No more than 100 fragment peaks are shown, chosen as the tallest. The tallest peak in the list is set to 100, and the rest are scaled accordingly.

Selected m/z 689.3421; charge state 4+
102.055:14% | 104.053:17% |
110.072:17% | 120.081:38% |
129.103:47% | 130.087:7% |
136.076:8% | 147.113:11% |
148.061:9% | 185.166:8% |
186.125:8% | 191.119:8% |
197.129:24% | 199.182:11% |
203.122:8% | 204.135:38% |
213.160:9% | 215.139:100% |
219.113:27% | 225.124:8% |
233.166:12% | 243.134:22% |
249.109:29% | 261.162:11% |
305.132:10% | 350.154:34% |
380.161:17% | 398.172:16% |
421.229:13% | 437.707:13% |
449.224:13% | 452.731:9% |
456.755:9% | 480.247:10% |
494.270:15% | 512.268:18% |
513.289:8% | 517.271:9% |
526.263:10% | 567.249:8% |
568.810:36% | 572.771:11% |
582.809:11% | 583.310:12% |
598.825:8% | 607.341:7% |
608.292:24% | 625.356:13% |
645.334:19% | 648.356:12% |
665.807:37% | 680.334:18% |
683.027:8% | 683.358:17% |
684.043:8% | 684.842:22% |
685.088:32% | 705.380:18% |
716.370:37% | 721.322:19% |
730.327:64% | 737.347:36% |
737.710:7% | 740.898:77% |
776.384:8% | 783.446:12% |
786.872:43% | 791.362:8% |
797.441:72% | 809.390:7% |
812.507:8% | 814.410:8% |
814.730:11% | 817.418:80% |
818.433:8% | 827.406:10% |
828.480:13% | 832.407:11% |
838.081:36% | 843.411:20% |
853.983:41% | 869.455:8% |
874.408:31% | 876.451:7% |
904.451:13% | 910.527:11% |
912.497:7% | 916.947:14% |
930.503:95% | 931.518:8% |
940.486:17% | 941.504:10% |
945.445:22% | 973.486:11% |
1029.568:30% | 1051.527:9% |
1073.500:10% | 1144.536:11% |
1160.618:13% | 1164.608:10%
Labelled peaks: y1 = 147.113 | y2 = 204.135 | y4 = 480.247 | y6 = 680.334 | y7 = 737.347 | y8 = 874.408 | y8++ = 437.707 | y9 = 945.445 | y10 = 1073.500 | y11 = 1144.536 | y11++ = 572.771 | y12++ = 608.292 | y13++ = 665.807 | y14++ = 730.327 | y15++ = 786.872 | y16++ = 843.411 | y17++ = 916.947 | y18++ = 973.486 | y20+++ = 737.710 | y23+++ = 838.081 | b2 = 243.134 | b7 = 809.390 | b11++ = 648.356 | y1-H2O = 129.103 | y1-NH3 = 130.087 | y2-H2O = 186.125 | y14-H2O++ = 721.322 | b2-H2O = 225.124 | b7-H2O = 791.362 | b8-H2O = 904.451 | b8-H2O++ = 452.731 | b9-H2O = 1051.527 | b9-H2O++ = 526.263 | b10-H2O = 1164.608 | b10-H2O++ = 582.809 | a1 = 102.055 | a2 = 215.139 | parent-H2O++++ = 684.842 | parent-NH3++++ = 685.088 | int LF-CO = 233.166 | int LF = 261.162 | int DHKL = 494.270 | H immonium = 110.072 | F immonium = 120.081 | b10-H2O++ 13C = 583.310
Peptide matches: {"EIADDHKLFLIEDAAQAHGAEFEGK": "very high"}
Calculated mass: 2753.3297 Da; Bond coverage: 18 of 24; Neutral mass: 2753.339 Da; Order taken from the database: E1-I2, A3-D5, H6-K7, A20-E21, F22-E23

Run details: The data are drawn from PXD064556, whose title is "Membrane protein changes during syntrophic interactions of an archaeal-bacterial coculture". The study covers Nitratidesulfovibrio vulgaris str. Hildenborough and Methanococcus maripaludis S2. Recorded for this sample: treatment: monoculture; material: whole cells; medium: CCMA medium, anaerobic, 37 °C; time: stationary phase. Protein digestion was performed with trypsin. Acquisition: HCD on Orbitrap Exploris 480.